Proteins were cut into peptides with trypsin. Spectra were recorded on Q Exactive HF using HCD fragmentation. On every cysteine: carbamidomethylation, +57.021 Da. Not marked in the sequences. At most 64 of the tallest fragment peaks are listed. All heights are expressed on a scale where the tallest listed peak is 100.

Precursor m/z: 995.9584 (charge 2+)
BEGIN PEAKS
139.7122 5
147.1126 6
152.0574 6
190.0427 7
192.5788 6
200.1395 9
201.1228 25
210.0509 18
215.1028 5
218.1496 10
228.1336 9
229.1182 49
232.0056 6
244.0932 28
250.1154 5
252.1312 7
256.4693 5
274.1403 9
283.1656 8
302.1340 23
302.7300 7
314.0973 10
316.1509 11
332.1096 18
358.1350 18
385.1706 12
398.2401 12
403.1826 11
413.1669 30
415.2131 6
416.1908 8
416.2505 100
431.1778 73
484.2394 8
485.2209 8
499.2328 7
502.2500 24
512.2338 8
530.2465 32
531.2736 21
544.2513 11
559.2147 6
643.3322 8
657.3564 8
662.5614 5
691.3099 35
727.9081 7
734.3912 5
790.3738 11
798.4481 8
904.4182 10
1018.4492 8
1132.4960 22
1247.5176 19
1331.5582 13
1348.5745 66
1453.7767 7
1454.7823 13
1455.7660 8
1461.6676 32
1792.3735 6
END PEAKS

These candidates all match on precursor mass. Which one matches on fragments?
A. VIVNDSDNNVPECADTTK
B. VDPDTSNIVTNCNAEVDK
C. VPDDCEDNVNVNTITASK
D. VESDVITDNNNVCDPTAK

Candidate D. Looking at matched b and y ions, we get 1 for A, 2 for B, 2 for C and 17 for D.

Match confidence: 99%
Fragment matches: 147.1126 [y1] | 200.1395 [y2-H2O] | 201.1228 [a2] | 215.1028 [int(DV)] | 218.1496 [y2] | 229.1182 [b2] | 302.1340 [int(SDV)] | 314.0973 [int(ESD-H2O)] | 316.1509 [b3] | 332.1096 [int(ESD)] | 385.1706 [int(DPTA)] | 398.2401 [y4-H2O] | 403.1826 [a4] | 413.1669 [b4-H2O] | 416.2505 [y4] | 431.1778 [b4] | 502.2500 [a5] | 512.2338 [b5-H2O] | 530.2465 [b5] | 531.2736 [y5] | 643.3322 [b6] | 691.3099 [y6] | 790.3738 [y7] | 904.4182 [y8] | 1018.4492 [y9] | 1132.4960 [y10] | 1247.5176 [y11] | 1331.5582 [y12-NH3] | 1348.5745 [y12] | 1461.6676 [y13]